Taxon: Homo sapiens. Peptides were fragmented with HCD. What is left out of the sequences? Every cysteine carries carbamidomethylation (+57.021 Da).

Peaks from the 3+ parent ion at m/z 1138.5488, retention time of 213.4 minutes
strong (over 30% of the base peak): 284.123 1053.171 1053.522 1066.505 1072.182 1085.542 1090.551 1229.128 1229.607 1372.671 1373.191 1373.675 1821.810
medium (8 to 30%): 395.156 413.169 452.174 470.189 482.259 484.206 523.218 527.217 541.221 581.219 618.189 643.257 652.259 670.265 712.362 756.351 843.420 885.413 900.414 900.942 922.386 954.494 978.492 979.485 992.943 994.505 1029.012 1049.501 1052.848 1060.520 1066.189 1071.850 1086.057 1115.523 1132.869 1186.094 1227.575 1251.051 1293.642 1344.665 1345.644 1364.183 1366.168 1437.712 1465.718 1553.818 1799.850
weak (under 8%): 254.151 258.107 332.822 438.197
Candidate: AEGPEGEGTESTVITGVDIVMNHHLQETSFTK
Probability: 0.90
Modified residues: none
Chemical formula: C145H229N39O54S
Theoretical neutral mass: 3412.6093 Da
Explained intensity: 34%
Protein: Translationally-controlled tumor protein (TPT1, P13693)
Species: Homo sapiens
Order not fixed by the main ion series: A1-E2, P4-E5, G8-T9, S11-V13, G16-V17, D18-H23, H24-Q26, E27-T28, S29-K32
Peak labels: b3 at 258.107 | internal-EGP at 284.123 | internal-PEGEG at 470.189 | y4 at 482.259 | b5 at 484.206 | b6-18 at 523.218 | b6 at 541.221 | b7-18 at 652.259 | b7 at 670.265 | y6 at 712.362 | y17(2+) at 978.492 | y18(2+) at 1029.012 | y30(3+) at 1071.850 | y19(2+) at 1085.542 | y9 at 1090.551 | precursor-17(3+) at 1132.869 | y22(2+) at 1229.128 | y23(2+) at 1293.642 | y25-17(2+) at 1364.183 | y25(2+) at 1372.671 | y27(2+) at 1465.718 | y15 at 1799.850